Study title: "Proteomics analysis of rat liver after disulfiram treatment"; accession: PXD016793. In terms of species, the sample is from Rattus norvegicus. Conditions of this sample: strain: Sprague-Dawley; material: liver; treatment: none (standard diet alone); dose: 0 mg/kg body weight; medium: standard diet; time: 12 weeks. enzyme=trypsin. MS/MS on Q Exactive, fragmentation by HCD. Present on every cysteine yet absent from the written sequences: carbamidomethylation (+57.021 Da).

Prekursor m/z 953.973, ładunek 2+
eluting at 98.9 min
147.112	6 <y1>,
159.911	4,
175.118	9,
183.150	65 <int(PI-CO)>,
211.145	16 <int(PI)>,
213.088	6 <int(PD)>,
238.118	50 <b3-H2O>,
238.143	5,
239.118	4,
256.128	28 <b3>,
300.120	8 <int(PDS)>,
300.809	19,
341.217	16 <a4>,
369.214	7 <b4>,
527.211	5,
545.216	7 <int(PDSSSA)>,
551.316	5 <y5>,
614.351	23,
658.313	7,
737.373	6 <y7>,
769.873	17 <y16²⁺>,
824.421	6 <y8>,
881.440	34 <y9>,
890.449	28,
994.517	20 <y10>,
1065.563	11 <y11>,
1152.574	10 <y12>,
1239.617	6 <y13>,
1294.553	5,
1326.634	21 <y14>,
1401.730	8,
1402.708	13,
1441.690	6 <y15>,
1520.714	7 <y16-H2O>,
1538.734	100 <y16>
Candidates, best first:
1. GTPIPDSSSALGSGEFTGVK, 0.99
Modifications: none; Backbone bonds with an ion: 13 of 19; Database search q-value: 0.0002; Protein match: Epidermal growth factor receptor substrate 15-like 1 (Eps15l1, A0A8I6A726); Residues: 365-384; Precursor neutral mass: 1905.931 Da; Order taken from the database: G1-P3, G14-E15, F16-V19